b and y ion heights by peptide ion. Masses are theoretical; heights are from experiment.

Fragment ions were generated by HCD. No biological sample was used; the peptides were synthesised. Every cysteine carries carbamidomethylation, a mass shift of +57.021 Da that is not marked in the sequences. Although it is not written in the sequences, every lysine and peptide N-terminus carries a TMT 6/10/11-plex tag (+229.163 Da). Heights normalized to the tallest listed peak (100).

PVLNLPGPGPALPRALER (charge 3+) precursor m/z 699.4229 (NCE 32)
175.119 : 67 = y1
327.223 : 3 = b1
371.222 : 8 = y6²⁺
426.291 : 30 = b2
488.283 : 5 = y4
511.809 : 6 = y9²⁺
539.375 : 22 = b3
588.846 : 23 = y11²⁺
617.357 : 6 = y12²⁺
653.418 : 73 = b4
665.883 : 100 = y13²⁺
722.425 : 20 = y14²⁺
741.437 : 8 = y6
766.502 : 97 = b5
779.447 : 35 = y15²⁺
835.989 : 40 = y16²⁺
885.523 : 17 = y17²⁺
920.577 : 31 = b7
961.575 : 100 = b17²⁺
1074.651 : 7 = b9
1330.759 : 14 = y13

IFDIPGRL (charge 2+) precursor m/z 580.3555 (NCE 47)
132.102 : 3 = y1
288.203 : 4 = y2
343.254 : 36 = b1
345.224 : 3 = y3
442.277 : 100 = y4
490.323 : 13 = b2
555.361 : 37 = y5
605.350 : 94 = b3
670.388 : 2 = y6
718.434 : 7 = b4
817.457 : 4 = y7

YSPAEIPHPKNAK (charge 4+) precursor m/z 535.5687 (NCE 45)
376.276 : 14 = y1
393.234 : 24 = b1
447.313 : 8 = y2
459.810 : 9 = y4²⁺
480.266 : 56 = b2
508.337 : 100 = y5²⁺
561.356 : 16 = y3
576.866 : 8 = y6²⁺
625.393 : 8 = y7²⁺
648.355 : 44 = b4
777.398 : 82 = b5
890.482 : 12 = b6
918.614 : 2 = y4
1015.666 : 11 = y5

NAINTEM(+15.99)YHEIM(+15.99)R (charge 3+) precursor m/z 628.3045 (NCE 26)
175.119 : 62 = y1
351.174 : 67 = y5²⁺
415.250 : 33 = b2
432.705 : 40 = y6²⁺
435.238 : 30 = y3
506.223 : 66 = y7²⁺
528.334 : 52 = b3
564.281 : 100 = y4
570.744 : 21 = y8²⁺
642.377 : 87 = b4
660.316 : 43 = b9²⁺
701.340 : 81 = y5
724.838 : 66 = b10²⁺
743.425 : 36 = b5
781.380 : 55 = b11²⁺
854.897 : 38 = b12²⁺
864.403 : 83 = y6
872.468 : 69 = b6
1011.439 : 38 = y7
1019.503 : 49 = b7

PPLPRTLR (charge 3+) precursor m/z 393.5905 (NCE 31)
175.119 : 100 = y1
288.203 : 10 = y2
321.706 : 10 = y5²⁺
327.223 : 90 = b1
378.248 : 6 = y6²⁺
389.251 : 24 = y3
395.760 : 16 = b5²⁺
424.276 : 23 = b2
426.774 : 23 = y7²⁺
446.284 : 14 = b6²⁺
502.826 : 91 = b7²⁺
537.360 : 46 = b3
545.352 : 6 = y4
634.413 : 1 = b4
642.405 : 9 = y5
852.541 : 19 = y7

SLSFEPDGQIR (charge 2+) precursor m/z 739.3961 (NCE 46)
175.119 : 87 = y1
288.203 : 15 = y2
317.202 : 68 = b1
430.286 : 38 = b2
473.283 : 100 = y4
517.318 : 62 = b3
664.387 : 25 = b4
685.363 : 21 = y6
793.429 : 24 = b5
961.474 : 3 = y8

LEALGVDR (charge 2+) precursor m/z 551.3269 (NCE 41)
175.119 : 100 = y1
290.146 : 5 = y2
343.254 : 19 = b1
389.214 : 4 = y3
446.236 : 8 = y4
472.297 : 40 = b2
543.334 : 49 = b3
559.320 : 7 = y5
630.357 : 25 = y6
656.418 : 20 = b4
713.440 : 49 = b5
759.400 : 16 = y7
812.508 : 5 = b6
927.535 : 15 = b7

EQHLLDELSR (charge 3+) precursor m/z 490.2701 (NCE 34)
175.119 : 9 = y1
262.151 : 4 = y2
312.669 : 100 = b3²⁺
359.213 : 14 = b1
369.211 : 30 = b4²⁺
375.235 : 11 = y3
425.753 : 5 = b5²⁺
483.266 : 12 = b6²⁺
487.271 : 71 = b2
491.769 : 2 = y8²⁺
504.278 : 31 = y4
547.788 : 6 = b7²⁺
619.305 : 51 = y5
624.330 : 61 = b3
732.389 : 67 = y6
737.414 : 3 = b4
845.473 : 16 = y7